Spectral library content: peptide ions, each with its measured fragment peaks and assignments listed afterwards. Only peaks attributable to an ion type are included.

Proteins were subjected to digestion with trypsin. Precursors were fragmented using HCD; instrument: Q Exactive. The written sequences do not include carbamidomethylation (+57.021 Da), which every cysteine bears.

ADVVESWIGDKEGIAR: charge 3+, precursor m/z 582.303
159.08 32 a2
159.09 59 immonium W
175.12 63 y1
187.07 30 b2
286.14 22 b3
416.26 27 y4
616.32 25 y11++
671.84 18 y12-H2O++
673.40 44 y6
680.85 24 y12++
845.45 100 y8
958.53 57 y9
Posterior probability: 0.99

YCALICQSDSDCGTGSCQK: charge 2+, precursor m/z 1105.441
157.13 3 int(AL-CO)
185.13 9 int(AL)
232.07 13 int(CA)
258.14 6 y2-NH3
274.12 4 int(IC)
275.17 4 y2
289.10 11 int(CQ)
296.11 5 a2
298.21 6 int(ALI)
324.10 46 b2
345.16 36 int(CAL)
376.13 6 int(CQS)
395.14 100 b3
417.19 3 y3-H2O
435.20 16 y3
458.24 7 int(CALI)
480.23 13 a4
491.16 4 int(CQSD)
508.22 29 b4
522.24 12 y4
579.26 26 y5
621.31 5 b5
680.31 13 y6
737.32 22 y7
879.35 4 y8-H2O
880.34 5 y8-NH3
897.35 32 y8
1012.39 6 y9
1081.40 3 y10-H2O
1099.42 23 y10
1214.44 11 y11
1283.45 4 y12-H2O
1301.47 20 y12
1411.52 5 y13-H2O
1412.51 9 y13-NH3
1429.53 5 y13
1571.56 5 y14-H2O
1572.54 10 y14-NH3
1589.57 29 y14
1702.65 13 y15
Posterior probability: 0.99

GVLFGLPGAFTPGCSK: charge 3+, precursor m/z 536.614
120.08 100 immonium F
129.10 64 a2
130.09 17 y1-NH3
147.11 15 y1
157.10 10 b2
226.12 18 int(PGA)
234.15 7 y2
270.18 7 b3
274.63 10 y5++
315.11 10 int(PGC)
394.18 7 y3
451.20 14 y4
548.25 56 y5
649.30 9 y6
924.42 9 y9
1021.48 8 y10
Posterior probability: 0.99

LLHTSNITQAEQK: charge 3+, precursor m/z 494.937
110.07 97 immonium H
129.10 100 y1-H2O
130.09 30 y1-NH3
147.11 51 y1
199.18 23 a2
257.16 35 y2-H2O
258.14 45 y2-NH3
275.17 47 y2
301.15 15 int(TQA)
329.15 29 int(QAE)
364.23 42 b3
386.20 34 y3-H2O
440.19 31 int(HTSN)
465.28 16 b4
475.25 63 y4
534.30 13 b5-H2O
585.30 22 y5-H2O
586.28 48 y5-NH3
603.31 42 y5
638.36 16 a6
648.35 53 b6-H2O
666.36 67 b6
704.36 74 y6
779.44 23 b7
Posterior probability: 0.99

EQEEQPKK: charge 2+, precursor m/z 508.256
84.05 51 immonium E-H2O
84.08 38 immonium K-NH3
101.07 29 immonium Q
102.06 98 a1
129.10 100 y1-H2O
130.09 36 y1-NH3
147.11 51 y1
226.12 9 int(QP)
226.16 95 int(PK)
240.10 41 b2-H2O
241.08 41 b2-NH3
258.11 32 b2
259.09 6 int(EE)
275.21 14 y2
354.25 9 y3-H2O
369.14 19 b3-H2O
370.70 9 y6-H2O++
372.26 79 y3
387.15 10 b3
434.73 8 y7-H2O++
482.31 12 y4-H2O
483.29 18 y4-NH3
500.32 9 y4
516.19 8 b4
611.35 11 y5-H2O
629.36 13 y5
740.40 10 y6-H2O
Posterior probability: 0.99